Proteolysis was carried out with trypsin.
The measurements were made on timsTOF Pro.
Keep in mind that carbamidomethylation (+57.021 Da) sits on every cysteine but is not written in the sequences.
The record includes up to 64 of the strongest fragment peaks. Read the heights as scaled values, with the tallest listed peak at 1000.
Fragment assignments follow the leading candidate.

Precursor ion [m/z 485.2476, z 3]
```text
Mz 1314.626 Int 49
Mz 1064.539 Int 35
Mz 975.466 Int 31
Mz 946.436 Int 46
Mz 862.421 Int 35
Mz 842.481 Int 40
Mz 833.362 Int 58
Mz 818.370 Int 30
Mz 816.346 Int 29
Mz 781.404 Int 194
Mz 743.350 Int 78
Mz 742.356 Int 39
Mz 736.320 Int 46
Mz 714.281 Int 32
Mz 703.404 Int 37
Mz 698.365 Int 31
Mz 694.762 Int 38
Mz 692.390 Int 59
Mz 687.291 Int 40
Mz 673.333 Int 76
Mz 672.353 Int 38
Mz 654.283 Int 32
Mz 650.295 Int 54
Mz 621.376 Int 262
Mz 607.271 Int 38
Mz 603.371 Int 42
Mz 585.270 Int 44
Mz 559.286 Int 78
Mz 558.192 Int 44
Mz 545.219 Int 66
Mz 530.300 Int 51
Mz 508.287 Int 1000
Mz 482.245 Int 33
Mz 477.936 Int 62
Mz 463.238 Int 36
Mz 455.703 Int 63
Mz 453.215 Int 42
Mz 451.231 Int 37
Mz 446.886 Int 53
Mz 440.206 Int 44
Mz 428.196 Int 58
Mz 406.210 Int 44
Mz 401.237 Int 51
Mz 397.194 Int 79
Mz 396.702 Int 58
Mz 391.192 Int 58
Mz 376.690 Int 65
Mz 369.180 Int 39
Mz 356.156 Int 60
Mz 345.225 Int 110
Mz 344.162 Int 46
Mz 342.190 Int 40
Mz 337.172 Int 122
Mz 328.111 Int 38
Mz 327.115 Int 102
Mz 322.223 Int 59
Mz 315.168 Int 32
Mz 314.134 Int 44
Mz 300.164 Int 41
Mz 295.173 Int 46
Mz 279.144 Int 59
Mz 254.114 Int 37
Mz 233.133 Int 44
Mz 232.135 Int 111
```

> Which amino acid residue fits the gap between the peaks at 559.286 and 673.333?
The spacing comes out at 114.047. That corresponds to asparagine (N), residue mass 114.043.

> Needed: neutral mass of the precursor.
Computed: 1452.721 Da. Method: (m/z − 1.00728) × 3.

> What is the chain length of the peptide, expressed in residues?
12 residues.

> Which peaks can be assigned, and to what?
y3 (345.225), y4 (508.287), y5 (621.376), y6 (781.404), b3 (391.192), b5 (559.286), b6 (673.333), b6^2 (337.172), b7 (833.362), b8 (946.436), y8-17 (975.466), b7-17 (816.346), internal-KDA (315.168)

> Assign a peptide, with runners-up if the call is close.
1. FKDAPNCLYLGR (prob. 99%)

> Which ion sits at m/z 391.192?
The ion at m/z 391.192 is b3, corresponding to the first 3 residues (FKD), charge 1+.